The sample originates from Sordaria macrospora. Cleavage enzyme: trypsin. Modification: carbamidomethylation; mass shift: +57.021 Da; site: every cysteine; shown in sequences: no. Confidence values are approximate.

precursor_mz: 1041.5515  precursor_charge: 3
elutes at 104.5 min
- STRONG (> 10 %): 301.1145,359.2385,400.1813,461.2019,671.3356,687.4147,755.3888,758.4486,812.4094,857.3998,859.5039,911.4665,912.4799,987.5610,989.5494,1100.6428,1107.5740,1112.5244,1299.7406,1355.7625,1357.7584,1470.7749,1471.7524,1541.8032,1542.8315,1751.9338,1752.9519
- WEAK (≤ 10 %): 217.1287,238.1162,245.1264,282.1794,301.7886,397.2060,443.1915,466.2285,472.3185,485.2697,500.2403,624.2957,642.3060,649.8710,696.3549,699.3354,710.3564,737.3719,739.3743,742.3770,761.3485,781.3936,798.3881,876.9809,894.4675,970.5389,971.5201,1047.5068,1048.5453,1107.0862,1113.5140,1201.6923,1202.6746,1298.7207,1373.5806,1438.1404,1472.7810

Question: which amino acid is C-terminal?
The residue is arginine (R).

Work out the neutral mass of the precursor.
It is 3121.633 Da, since (m/z − 1.00728) × 3 gives that value.

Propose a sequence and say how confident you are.
GGADVIELGVPFTDPIADGPTIQTANTIALR (confident, 99%)

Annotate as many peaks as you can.
int(PF) 245.13
int(PIA) 282.18
b4 301.11
y3 359.24
int(DPIA) 397.21
b5 400.18
int(PFTD) 461.20
y4 472.32
y9-H2O²⁺ 485.27
b7-H2O 624.30
b7 642.31
y12²⁺ 649.87
int(PFTDPI) 671.34
y6 687.41
b8-H2O 737.37
b8 755.39
y7 758.45
b9 812.41
y8 859.50
b10 911.47
y9-NH3 970.54
y9 987.56
y10 1100.64
y11 1201.69
y12 1298.72
y13 1355.76
y14 1470.77
y15 1541.80
y17 1751.93